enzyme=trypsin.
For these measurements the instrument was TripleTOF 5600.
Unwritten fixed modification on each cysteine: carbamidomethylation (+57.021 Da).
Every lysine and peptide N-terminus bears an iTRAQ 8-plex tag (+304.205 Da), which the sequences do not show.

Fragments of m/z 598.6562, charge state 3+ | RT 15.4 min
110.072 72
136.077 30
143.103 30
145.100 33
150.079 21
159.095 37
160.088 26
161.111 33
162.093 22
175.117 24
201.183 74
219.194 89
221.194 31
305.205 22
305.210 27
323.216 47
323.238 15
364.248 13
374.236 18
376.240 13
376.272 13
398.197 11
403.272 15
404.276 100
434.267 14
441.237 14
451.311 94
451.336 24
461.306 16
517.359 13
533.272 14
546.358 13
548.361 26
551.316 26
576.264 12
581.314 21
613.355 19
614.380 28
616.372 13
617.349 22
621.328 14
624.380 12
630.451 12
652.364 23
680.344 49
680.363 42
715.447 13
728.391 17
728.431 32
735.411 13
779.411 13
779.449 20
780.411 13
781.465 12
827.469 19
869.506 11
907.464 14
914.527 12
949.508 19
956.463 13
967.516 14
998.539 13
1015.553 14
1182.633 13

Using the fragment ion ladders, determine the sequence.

The precursor m/z of 598.6562 at charge 3+ translates to a neutral mass of 1792.947 Da.

y series read C-terminus first; origin at water plus a proton (19.018):
y1 451.311: +432.293 = K(+304.21)
y2 614.380: +163.069 = Y
y3 728.431: +114.051 = N
y 914.527: +186.096 = a gap (could be W, or S + V, in either order)
Mass difference, last y ion to MH+: 879.43 = a gap, not read here

b ions read from the N-terminal end; the starting point is a proton (1.007):
b1 404.276: +403.269 = V with the terminal +304.21
b2 551.316: +147.040 = M(+15.99)
b3 680.363: +129.047 = E
b 967.516: +287.153 = a gap (could be M + R, in either order)

Between the cleavages of b 680.363 and y 914.527, by the precursor mass: 200.07 = a gap (could be A + E, in either order)
Between the cleavages of b 967.516 and y 914.527, by the precursor mass: 87.08 = S
Between the cleavages of b 967.516 and y 728.431, by the precursor mass: 99.01 = V

Result: VM(+15.99)E[gap 200.07]SVNYK, incomplete where a mass is shown.

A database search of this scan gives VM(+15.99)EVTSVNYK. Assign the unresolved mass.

The gap of 200.07 is VT, calculated 200.116.
Its calculated mass is 1792.985 Da, and the precursor gives 1792.947.

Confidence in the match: 99%
Identified fragments: 451.31 [y1]; 614.38 [y2]; 728.43 [y3]; 827.47 [y4]; 914.53 [y5]; 1015.55 [y6]; 404.28 [b1]; 551.32 [b2]; 680.36 [b3]; 779.41 [b4]; 967.52 [b6]; 998.54 [y6-17]; 613.36 [y8-18(2+)]; 949.51 [b6-18]; 376.27 [a1]; 652.36 [a3]; 136.08 [immonium Y]; 305.21 [whole tag]; 780.41 [b4+i]